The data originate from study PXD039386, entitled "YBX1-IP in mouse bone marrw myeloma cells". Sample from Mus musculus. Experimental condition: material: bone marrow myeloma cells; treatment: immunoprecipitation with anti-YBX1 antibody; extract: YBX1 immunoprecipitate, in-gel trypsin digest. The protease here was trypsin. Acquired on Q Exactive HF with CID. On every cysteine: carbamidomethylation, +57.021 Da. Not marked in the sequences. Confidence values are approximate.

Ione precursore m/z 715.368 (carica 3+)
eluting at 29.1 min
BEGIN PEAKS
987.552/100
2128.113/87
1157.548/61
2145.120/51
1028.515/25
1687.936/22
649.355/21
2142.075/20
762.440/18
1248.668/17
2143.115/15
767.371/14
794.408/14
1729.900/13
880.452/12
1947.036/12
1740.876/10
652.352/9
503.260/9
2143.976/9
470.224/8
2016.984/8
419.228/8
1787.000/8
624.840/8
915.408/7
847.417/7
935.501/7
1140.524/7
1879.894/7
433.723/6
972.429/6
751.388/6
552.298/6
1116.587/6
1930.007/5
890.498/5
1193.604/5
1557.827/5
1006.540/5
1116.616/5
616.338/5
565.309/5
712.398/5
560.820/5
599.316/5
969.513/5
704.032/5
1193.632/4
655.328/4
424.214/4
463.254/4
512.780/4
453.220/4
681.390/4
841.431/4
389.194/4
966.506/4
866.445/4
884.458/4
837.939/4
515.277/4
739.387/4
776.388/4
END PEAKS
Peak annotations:
m/z 552.30: y4
m/z 649.36: y5 +P
m/z 762.44: y6 +L
m/z 890.50: y7 +Q
m/z 987.55: y8 +P
m/z 1116.59: y9 +E
m/z 837.94: y14^2
m/z 966.51: y16^2 +KE
m/z 470.22: b4
m/z 794.41: b7 +PNL
m/z 1028.52: b9 +AY
m/z 1157.55: b10 +E
m/z 776.39: b7-H2O
m/z 389.19: b7-NH3^2
m/z 424.21: b8-H2O^2
m/z 1140.52: b10-NH3
m/z 599.32: internal-PQLPY
m/z 712.40: internal-PQLPYI
Proposed peptide: PDKEPNLAYEPQLPYIEK [0.99]
Formula: C99H150N22O31
Calculated monoisotopic mass: 2143.0837 Da
Share of listed intensity explained: 39%
Bonds covered: 9 of 17
Protein match: Tight junction protein 1 (Tjp1, P39447)
Position in protein: 1031-1048
Taxon: Mus musculus
Residues the ladder does not order: P1-D2, K3-E4, P5-L7, A8-Y9, Y15-K18